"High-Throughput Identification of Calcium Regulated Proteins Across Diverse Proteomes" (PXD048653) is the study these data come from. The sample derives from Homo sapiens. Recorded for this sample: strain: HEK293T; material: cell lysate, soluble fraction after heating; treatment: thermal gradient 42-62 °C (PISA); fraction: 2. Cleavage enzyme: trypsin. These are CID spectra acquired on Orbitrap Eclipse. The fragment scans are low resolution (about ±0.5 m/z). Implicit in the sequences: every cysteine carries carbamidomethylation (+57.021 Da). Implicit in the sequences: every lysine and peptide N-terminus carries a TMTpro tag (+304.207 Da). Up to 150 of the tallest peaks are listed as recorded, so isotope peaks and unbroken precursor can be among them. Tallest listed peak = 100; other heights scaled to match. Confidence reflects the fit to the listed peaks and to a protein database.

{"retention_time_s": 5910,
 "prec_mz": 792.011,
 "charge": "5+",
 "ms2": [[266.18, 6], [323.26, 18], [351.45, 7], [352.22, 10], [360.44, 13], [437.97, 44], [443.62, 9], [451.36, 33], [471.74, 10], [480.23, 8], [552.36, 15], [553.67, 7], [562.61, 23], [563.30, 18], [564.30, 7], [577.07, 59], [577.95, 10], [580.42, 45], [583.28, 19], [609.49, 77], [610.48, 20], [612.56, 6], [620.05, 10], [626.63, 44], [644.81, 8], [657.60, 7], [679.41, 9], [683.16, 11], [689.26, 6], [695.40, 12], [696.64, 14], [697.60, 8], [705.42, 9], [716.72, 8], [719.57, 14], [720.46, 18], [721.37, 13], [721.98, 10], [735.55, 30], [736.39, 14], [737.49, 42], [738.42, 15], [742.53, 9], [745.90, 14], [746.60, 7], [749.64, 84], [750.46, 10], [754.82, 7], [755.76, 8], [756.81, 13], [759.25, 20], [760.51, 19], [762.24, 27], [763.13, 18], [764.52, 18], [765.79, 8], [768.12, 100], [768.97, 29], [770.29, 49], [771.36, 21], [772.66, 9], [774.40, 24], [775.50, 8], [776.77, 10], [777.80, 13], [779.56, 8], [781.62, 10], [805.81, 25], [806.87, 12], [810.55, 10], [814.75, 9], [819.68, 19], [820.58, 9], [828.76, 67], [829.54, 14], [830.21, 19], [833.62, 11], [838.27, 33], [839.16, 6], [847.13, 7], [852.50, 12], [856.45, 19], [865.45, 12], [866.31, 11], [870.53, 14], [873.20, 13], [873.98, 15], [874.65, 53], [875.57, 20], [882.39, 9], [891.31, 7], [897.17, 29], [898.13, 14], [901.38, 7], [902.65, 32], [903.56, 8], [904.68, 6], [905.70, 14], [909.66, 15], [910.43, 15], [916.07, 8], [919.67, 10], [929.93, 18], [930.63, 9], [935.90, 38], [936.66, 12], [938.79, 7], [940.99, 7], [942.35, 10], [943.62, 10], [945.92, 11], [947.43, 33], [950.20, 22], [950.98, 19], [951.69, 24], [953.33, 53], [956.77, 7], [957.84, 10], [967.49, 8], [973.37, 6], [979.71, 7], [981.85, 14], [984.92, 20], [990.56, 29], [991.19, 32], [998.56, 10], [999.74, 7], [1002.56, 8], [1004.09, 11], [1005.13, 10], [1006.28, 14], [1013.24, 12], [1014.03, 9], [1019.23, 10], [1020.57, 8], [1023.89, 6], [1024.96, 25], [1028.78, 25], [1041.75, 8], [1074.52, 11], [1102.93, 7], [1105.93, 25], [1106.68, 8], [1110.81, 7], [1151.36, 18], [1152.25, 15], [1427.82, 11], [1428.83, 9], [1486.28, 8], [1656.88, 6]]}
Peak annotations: 451.36 (y1 +K) | 552.36 (y2 +T) | 609.49 (y3 +G) | 737.49 (y4 +Q) | 874.65 (y5 +H) | 437.97 (y5(2+)) | 696.64 (y9(2+)) | 770.29 (y10(2+) +F) | 1023.89 (y15(2+)) | 1102.93 (y17(2+) +GT) | 1151.36 (y18(2+) +P) | 768.12 (y18(3+)) | 902.65 (y21(3+) +W(diox)GE) | 935.90 (y22(3+) +V) | 973.37 (y23(3+) +I) | 577.07 (b8(2+)) | 626.63 (b9(2+) +V) | 828.76 (b12(2+) +W(diox)GE) | 905.70 (b14(2+) +PG) | 1013.24 (b16(2+) +TN) | 1041.75 (b17(2+) +G) | 1105.93 (b18(2+) +Q) | 720.46 (y4-17) | 735.55 (b10(2+) or y17(3+)) | 610.48 (y3 13C) | 738.42 (y4 13C) | 875.57 (y5 13C)
Peptide call: VDHQTGPIVW(diox)GEPGTNGQHAFYQLIHQGTK
Probability correct: 0.85
Formula: C165[13C]14H269N45[15N]4O52 | Calculated mass: 3955.0262 Da | Bond coverage: 17 of 29 | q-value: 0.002 | Species: Homo sapiens | Observed mass: 3955.019 Da | Order not shown by the fragments: V1-P7, W10-E12, H19-A20, Y22-I25